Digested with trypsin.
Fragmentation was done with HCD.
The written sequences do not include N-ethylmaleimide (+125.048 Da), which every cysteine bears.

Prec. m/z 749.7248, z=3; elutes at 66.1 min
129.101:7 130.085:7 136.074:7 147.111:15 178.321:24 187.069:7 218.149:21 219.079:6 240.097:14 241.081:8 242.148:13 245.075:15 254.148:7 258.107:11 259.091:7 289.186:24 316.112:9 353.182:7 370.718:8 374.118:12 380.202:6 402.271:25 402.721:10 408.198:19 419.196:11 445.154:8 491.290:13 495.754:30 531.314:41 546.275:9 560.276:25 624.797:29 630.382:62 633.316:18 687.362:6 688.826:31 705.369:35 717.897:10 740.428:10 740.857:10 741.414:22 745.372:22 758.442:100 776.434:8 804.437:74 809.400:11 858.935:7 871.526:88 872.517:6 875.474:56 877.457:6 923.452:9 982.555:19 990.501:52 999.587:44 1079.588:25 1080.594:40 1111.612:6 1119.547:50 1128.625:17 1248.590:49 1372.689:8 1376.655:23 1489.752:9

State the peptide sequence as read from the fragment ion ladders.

A precursor at m/z 749.7248 with charge 3+ means a neutral mass of 2246.153 Da.

Beginning at water plus a proton (19.018), read the y ions from the C-terminus:
y1 147.111: +128.093 = K
y2 218.149: +71.038 = A
y3 289.186: +71.037 = A
y4 402.271: +113.085 = L/I
y5 531.314: +129.043 = E
y6 630.382: +99.068 = V
y7 758.442: +128.060 = Q
y8 871.526: +113.084 = L/I
y9 999.587: +128.061 = Q
y10 1128.625: +129.038 = E
y12 1372.689: +244.064 = maybe D + E; order not shown
Delta (MH+ - last y): 874.47 = a stretch that the mass alone does not identify

Stepping through the b ions from the N-terminus, beginning from a proton (1.007):
b ion 408.198: +407.191 = a stretch that the mass alone does not identify
b ion 705.369: +297.171 = a stretch that the mass alone does not identify
b ion 804.437: +99.068 = V
b ion 875.474: +71.037 = A
b ion 990.501: +115.027 = D
b ion 1119.547: +129.046 = E
b ion 1248.590: +129.043 = E
b ion 1376.655: +128.065 = Q

These steps get as far as {407.191}{297.171}VADEEQLQVELAAK, leaving the gaps open. Mass does not tell L from I, so L stands for either.

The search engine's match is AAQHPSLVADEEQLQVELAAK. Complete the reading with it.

AAQH accounts for the 407.191 gap (calc. 407.192).
PSL accounts for the 297.171 gap (calc. 297.169).
The peptide's calculated mass is 2246.154 Da.

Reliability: 99%
Annotation: 758.442: y7 | 871.526: y8 | 804.437: b8 | 630.382: y6 | 875.474: b9 | 990.501: b10 | 1119.547: b11 | 1248.590: b12 | 999.587: y9 | 531.314: y5 | 705.369: b7 | 688.826: b13 2+ | 495.754: b10 2+ | 624.797: b12 2+ | 560.276: b11 2+ | 402.271: y4 | 289.186: y3 | 1376.655: b13 | 745.372: b14 2+ | 741.414: y7-NH3 | 218.149: y2 | 982.555: y9-NH3 | 408.198: b4 | 1128.625: y10 | 245.075: int(DE) | 147.111: y1 | 240.097: int(EQ-H2O) | 491.290: y9-H2O 2+ | 242.148: int(QL) | 374.118: int(DEE) | 809.400: b15 2+ | 258.107: int(EQ) | 402.721: b8 2+ | 740.428: y7-H2O | 923.452: b17 2+ | 316.112: int(ADE) | 445.154: int(ADEE) | 370.718: y7-H2O 2+ | 1372.689: y12 | 241.081: int(EE-H2O) | 129.101: y1-H2O | 858.935: b16 2+ | 259.091: int(EE) | 353.182: b7 2+ | 130.085: y1-NH3 | 187.069: int(AD) | 687.362: b7-H2O | 380.202: a4 | 1111.612: y10-NH3